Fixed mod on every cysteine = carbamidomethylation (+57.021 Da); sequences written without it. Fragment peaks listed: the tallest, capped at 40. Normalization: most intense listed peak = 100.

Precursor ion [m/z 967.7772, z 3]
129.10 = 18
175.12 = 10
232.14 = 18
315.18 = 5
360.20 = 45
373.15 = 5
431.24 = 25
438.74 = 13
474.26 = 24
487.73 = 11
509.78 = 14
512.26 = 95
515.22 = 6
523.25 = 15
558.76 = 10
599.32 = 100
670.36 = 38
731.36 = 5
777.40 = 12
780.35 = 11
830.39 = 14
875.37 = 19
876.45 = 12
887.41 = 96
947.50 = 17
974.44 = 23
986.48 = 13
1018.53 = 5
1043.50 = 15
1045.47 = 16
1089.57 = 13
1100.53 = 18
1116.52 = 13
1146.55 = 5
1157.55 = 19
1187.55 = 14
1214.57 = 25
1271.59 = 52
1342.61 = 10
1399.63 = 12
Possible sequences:
1) RSAAGS[Phospho]PPAVAAAGSGNGAGGGGGVGCAPAAGAGR, 95%
Formula: C112H186N43O44PS
Calculated monoisotopic mass: 2900.3097 Da
Precursor error: +0.0 ppm
Cleavages seen: 23 of 34
Source protein: Glucocorticoid-induced transcript 1 protein (GLCCI1, Q86VQ1)
Location: 25-59
Species: Homo sapiens
Order not fixed by the main ion series: R1-A3, A4-S6, P7-A9, G14-N17, P29-A30, G32-A33
Ion assignments:
129.10 = 18 = unassigned
175.12 = 10 = y1
232.14 = 18 = y2
315.18 = 5 = b3
360.20 = 45 = y4
373.15 = 5 = unassigned
431.24 = 25 = y5
438.74 = 13 = b10-H3PO4²⁺
474.26 = 24 = b11-H3PO4²⁺
487.73 = 11 = b10²⁺
509.78 = 14 = b12-H3PO4²⁺
512.26 = 95 = b6-H3PO4
515.22 = 6 = unassigned
523.25 = 15 = b11²⁺
558.76 = 10 = b12²⁺
599.32 = 100 = y7
670.36 = 38 = y8
731.36 = 5 = b18-H3PO4²⁺
777.40 = 12 = b9-H3PO4
780.35 = 11 = b18²⁺
830.39 = 14 = y9
875.37 = 19 = b9
876.45 = 12 = unassigned
887.41 = 96 = y10
947.50 = 17 = b11-H3PO4
974.44 = 23 = b10
986.48 = 13 = y11
1018.53 = 5 = b12-H3PO4
1043.50 = 15 = y12
1045.47 = 16 = b11
1089.57 = 13 = b13-H3PO4
1100.53 = 18 = y13
1116.52 = 13 = b12
1146.55 = 5 = y29²⁺
1157.55 = 19 = y14
1187.55 = 14 = b13
1214.57 = 25 = y15
1271.59 = 52 = y16
1342.61 = 10 = unassigned
1399.63 = 12 = y18

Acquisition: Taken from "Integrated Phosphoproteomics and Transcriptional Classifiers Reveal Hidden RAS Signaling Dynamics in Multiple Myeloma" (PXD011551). The origin of the sample is Homo sapiens. Sample details: health: multiple myeloma; strain: AMO-1; extract: phosphopeptide enrichment (Fe3+-IMAC). Proteolysis: trypsin. Recorded with HCD fragmentation (instrument: Q Exactive Plus).